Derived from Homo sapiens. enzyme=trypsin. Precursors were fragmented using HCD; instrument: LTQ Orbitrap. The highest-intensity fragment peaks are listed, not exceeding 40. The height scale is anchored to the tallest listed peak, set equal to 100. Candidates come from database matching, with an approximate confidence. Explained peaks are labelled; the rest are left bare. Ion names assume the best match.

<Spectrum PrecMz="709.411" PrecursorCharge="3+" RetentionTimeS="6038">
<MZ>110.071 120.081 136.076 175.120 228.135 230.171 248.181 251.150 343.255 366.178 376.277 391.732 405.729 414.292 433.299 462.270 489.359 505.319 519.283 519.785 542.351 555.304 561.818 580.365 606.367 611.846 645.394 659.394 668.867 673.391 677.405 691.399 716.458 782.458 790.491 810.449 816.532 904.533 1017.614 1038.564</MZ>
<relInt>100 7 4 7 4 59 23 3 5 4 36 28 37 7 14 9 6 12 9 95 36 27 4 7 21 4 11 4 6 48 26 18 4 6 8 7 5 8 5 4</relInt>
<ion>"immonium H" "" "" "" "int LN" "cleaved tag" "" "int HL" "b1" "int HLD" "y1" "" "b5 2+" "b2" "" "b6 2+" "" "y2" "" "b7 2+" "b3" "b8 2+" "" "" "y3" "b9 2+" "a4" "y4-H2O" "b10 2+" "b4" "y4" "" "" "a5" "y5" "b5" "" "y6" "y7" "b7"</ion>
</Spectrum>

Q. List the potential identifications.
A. [TMT6plex]-LAQMHLDALNLATEK[TMT6plex]
Estimated confidence: 90%

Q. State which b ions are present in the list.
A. b1, b2, b3, b4, b5, b6, b7, b8, b9 and b10.